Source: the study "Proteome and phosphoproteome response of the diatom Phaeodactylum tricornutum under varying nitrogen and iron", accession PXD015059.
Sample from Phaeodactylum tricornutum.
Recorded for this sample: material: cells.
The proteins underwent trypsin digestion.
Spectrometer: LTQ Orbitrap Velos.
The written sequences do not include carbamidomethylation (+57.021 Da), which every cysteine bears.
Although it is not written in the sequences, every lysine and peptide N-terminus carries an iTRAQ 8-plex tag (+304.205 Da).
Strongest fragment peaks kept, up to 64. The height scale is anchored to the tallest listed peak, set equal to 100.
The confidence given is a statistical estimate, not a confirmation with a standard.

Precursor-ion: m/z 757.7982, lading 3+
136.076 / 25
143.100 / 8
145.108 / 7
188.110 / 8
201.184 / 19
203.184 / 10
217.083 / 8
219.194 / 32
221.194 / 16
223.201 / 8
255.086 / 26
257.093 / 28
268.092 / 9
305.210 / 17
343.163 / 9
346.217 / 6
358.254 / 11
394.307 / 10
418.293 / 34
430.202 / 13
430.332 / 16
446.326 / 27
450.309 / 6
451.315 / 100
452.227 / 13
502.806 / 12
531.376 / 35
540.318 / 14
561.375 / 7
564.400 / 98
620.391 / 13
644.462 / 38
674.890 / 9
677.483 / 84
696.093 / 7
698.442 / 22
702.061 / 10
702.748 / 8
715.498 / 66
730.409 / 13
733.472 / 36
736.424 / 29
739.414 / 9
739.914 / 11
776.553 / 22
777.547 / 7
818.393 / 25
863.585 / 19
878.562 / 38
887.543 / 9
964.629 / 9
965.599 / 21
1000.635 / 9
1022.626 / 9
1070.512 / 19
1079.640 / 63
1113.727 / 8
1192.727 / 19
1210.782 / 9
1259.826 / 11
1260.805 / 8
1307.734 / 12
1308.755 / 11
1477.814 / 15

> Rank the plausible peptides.
LLLAYSGGLDTSVILK, probability 99%

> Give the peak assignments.
136.08 is Imm-Y, 217.08 is internal DT, 305.21 is cleaved tag, 418.29 is b1, 451.32 is y1, 531.38 is b2, 564.40 is y2, 644.46 is b3, 677.48 is y3, 715.50 is b4, 776.55 is y4, 863.59 is y5, 878.56 is b5, 964.63 is y6, 965.60 is b6, 1022.63 is b7, 1079.64 is b8, 1192.73 is b9, 1307.73 is b10, 1477.81 is b12-H2O

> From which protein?
Argininosuccinate synthase (PTTT1_LOCUS7083, A0A8J9SPG7), residues 8 to 23.